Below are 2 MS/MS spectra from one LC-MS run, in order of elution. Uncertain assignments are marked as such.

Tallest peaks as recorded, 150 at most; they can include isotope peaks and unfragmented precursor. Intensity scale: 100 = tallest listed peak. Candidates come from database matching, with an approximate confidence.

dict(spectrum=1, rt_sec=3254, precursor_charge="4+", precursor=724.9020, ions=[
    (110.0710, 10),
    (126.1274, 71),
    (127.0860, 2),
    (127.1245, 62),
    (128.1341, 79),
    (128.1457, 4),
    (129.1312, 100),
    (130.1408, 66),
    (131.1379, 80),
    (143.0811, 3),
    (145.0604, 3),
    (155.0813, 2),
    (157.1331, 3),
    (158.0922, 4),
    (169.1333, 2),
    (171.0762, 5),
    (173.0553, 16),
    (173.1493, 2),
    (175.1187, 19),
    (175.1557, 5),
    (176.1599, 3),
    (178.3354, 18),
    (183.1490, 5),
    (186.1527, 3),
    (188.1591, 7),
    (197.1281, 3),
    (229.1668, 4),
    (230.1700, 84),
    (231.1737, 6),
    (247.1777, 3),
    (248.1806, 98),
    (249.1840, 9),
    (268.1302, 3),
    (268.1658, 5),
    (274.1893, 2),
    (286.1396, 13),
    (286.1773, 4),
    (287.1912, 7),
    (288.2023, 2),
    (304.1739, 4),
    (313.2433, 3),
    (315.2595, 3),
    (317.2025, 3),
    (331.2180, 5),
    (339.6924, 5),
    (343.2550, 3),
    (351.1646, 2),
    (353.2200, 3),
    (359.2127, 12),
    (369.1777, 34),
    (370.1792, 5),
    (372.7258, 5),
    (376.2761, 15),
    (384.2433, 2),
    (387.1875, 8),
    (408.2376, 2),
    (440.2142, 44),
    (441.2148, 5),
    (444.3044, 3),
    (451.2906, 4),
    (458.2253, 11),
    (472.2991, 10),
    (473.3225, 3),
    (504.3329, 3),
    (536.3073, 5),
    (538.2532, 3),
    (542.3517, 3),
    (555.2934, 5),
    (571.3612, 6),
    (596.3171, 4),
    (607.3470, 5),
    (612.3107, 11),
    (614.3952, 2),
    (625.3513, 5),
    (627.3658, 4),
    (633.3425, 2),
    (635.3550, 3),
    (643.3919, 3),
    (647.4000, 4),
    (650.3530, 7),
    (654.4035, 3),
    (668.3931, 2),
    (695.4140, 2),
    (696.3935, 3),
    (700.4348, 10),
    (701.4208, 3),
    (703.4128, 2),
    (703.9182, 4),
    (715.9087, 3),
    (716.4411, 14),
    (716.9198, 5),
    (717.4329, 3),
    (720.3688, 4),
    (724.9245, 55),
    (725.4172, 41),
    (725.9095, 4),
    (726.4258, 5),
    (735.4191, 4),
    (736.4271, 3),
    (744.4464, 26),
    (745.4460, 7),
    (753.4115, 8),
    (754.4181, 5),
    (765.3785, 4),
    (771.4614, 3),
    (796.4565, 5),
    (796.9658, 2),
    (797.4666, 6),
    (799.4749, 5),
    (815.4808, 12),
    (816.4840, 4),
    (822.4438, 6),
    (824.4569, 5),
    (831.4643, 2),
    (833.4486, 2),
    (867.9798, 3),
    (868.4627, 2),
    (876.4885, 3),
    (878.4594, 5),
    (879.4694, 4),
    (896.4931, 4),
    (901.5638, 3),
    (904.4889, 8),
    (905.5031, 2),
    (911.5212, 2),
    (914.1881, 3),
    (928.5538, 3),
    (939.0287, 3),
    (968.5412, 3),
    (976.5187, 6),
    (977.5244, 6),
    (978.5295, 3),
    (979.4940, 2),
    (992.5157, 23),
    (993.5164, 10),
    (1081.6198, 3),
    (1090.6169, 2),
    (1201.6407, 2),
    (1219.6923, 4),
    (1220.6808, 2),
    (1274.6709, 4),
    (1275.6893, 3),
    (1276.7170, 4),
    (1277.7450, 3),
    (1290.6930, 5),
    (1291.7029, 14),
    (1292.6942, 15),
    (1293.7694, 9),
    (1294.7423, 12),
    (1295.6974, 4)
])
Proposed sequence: (tmt)-GPPGSAGAPGK(tmt)DGLNGLP(ox)GPIGPP(ox)GP(ox)R [20%]; alternatively (tmt)-GPPGSAGAPGK(tmt)DGLNGLP(ox)GPIGP(ox)P(ox)GPR [20%]
What each peak is (top candidate): {"126.13": "reporter", "127.12": "reporter", "128.13": "reporter", "129.13": "reporter", "130.14": "reporter", "131.14": "reporter", "158.09": "y1-NH3", "175.12": "y1", "230.17": "intact tag", "231.17": "intact tag iso1", "287.19": "b1", "384.24": "b2", "538.25": "y5-NH3", "555.29": "y5", "607.35": "b5-H2O", "612.31": "y6", "625.35": "b5", "668.39": "b11²⁺", "696.39": "b6", "725.42": "a7", "726.43": "a7 iso1", "753.41": "b7", "754.42": "b7 iso1", "796.46": "a8", "822.44": "y8", "824.46": "b8", "867.98": "b15²⁺", "896.49": "b16²⁺", "992.52": "y10", "993.52": "y10 iso1", "1276.72": "b24²⁺"}

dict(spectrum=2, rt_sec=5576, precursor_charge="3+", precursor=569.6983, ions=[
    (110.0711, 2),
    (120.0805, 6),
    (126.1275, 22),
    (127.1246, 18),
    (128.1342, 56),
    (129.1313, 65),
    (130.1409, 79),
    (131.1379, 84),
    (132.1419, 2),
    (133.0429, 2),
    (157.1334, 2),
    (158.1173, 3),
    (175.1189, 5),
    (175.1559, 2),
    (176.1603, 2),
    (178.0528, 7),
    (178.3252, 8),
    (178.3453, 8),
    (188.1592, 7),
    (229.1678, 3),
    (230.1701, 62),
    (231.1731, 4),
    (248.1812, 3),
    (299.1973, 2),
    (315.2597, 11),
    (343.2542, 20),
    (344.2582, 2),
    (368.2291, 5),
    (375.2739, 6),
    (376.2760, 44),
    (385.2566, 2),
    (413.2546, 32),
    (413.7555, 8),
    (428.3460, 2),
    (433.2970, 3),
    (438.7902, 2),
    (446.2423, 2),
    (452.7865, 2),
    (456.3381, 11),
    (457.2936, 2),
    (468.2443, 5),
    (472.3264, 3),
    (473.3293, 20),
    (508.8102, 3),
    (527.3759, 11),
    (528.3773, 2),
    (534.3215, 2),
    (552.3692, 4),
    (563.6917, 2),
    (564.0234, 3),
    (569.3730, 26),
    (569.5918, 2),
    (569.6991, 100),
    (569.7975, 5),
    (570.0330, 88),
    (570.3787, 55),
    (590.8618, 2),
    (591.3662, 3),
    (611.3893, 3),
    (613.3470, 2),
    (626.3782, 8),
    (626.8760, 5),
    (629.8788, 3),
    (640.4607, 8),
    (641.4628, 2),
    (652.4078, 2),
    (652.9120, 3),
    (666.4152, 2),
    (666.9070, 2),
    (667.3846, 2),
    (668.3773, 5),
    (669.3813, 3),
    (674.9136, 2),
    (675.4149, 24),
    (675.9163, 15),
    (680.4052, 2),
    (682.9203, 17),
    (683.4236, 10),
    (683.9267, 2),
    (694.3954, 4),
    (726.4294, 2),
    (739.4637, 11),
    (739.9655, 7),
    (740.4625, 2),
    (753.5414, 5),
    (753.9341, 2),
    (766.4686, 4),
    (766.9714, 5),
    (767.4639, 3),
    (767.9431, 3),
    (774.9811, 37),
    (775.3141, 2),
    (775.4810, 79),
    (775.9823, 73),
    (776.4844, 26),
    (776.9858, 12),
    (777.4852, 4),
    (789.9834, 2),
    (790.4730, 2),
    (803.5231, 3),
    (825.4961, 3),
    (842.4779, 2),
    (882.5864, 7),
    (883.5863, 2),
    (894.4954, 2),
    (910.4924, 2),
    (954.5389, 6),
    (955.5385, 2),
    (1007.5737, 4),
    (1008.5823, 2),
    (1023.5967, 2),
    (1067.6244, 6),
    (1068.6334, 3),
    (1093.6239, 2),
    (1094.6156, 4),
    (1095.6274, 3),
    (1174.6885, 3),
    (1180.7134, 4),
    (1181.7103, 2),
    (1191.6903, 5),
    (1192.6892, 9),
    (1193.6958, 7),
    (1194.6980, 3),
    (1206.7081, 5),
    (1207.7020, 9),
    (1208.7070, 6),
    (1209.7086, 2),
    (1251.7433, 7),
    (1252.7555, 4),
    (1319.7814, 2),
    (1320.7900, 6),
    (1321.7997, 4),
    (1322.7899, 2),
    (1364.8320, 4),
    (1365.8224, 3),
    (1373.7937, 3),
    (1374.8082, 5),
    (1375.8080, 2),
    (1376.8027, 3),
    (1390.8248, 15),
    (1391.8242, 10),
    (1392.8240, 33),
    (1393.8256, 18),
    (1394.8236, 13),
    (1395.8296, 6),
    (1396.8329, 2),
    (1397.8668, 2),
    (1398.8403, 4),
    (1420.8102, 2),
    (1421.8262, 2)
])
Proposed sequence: unknown

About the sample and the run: Species sampled: Homo sapiens. Conditions of this sample: material: lower extremity artery. The peptides result from digestion with trypsin. Instrument and fragmentation method: TripleTOF 5600, HCD.